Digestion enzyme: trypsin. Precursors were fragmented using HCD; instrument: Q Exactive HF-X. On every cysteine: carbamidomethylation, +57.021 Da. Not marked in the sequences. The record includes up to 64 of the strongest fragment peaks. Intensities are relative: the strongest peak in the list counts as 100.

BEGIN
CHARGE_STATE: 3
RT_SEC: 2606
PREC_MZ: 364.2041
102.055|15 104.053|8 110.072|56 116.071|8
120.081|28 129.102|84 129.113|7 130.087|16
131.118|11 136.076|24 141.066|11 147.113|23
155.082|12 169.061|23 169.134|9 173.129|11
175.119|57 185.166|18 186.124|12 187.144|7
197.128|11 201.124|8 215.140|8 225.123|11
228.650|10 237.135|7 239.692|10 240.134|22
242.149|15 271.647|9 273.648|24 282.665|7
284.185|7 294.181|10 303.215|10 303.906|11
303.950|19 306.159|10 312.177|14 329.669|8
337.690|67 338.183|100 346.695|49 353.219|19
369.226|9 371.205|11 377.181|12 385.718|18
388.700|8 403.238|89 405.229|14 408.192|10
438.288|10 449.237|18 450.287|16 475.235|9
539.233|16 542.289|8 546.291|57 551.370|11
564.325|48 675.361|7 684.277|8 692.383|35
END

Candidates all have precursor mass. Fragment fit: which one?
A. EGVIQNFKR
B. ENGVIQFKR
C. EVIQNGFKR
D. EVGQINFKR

Candidate A. Matched b and y ions by option: 8 for A, 3 for B, 3 for C and 6 for D.

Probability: 99%
Identified fragments: 102.055 a(1) | 120.081 immonium F | 129.113 immonium R | 169.061 b(2)-H2O | 175.119 y(1) | 282.665 y(4)^2 | 303.215 y(2) | 338.183 y(5)-NH3^2 | 346.695 y(5)^2 | 403.238 y(6)^2 | 450.287 y(3) | 564.325 y(4) | 675.361 y(5)-NH3 | 692.383 y(5)